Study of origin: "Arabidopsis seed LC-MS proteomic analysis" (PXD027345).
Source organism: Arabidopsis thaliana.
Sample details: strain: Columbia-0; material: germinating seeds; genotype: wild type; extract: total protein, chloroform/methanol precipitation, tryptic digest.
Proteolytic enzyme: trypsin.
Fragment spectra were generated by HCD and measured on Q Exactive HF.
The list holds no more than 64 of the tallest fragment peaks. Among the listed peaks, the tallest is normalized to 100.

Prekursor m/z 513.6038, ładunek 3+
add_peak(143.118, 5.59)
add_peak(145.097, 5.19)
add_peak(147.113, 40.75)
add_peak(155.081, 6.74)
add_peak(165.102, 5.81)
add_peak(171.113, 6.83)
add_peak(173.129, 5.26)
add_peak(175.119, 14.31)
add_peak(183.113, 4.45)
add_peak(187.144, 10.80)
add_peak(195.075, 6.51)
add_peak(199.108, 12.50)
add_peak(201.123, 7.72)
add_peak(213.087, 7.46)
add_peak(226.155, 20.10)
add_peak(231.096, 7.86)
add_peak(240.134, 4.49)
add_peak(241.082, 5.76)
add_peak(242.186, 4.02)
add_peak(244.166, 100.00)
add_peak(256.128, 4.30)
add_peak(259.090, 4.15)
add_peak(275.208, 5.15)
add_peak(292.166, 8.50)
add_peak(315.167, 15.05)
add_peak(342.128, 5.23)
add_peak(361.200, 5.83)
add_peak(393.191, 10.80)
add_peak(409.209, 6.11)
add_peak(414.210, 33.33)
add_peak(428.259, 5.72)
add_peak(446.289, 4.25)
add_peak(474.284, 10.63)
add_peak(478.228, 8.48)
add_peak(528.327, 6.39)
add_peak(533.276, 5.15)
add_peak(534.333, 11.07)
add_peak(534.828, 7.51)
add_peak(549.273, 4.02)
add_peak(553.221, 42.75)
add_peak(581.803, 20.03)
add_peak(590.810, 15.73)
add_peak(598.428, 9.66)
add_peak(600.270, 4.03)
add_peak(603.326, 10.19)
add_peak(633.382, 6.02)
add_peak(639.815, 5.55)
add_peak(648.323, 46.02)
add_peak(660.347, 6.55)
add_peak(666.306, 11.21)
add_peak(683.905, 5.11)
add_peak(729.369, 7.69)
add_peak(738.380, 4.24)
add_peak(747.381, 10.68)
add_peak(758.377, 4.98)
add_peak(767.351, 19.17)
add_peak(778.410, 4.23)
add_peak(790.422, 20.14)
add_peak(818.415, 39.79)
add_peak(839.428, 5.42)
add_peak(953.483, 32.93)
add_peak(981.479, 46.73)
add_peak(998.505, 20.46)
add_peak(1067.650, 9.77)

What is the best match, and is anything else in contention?
#1 RGFIEGSAYKADPK	99%

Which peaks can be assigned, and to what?
y1+ (147.113) | y2+ (244.166) | b3+ (361.200) | b4+ (474.284) | b5+ (603.326) | b6+ (660.347) | b7+ (747.381) | b8+ (818.415) | b9+ (981.479) | b11++ (590.810) | b12++ (648.323) | y2-H2O+ (226.155) | b7-H2O+ (729.369) | b11-H2O++ (581.803) | b12-NH3++ (639.815) | a4+ (446.289) | a8+ (790.422) | a9+ (953.483) | internal-DP (213.087) | internal-YK (292.166) | internal-KAD (315.167) | internal-YKAD (478.228)

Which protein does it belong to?
Temperature-induced lipocalin-1 (TIL, Q9FGT8), residues 64 to 77; number of other genes with the same peptide: 1.

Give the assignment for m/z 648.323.
Identity of m/z 648.323: b12++ - the first 12 residues (RGFIEGSAYKAD), charge 2+.

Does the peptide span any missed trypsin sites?
Missed sites: 2, after R1 and K10.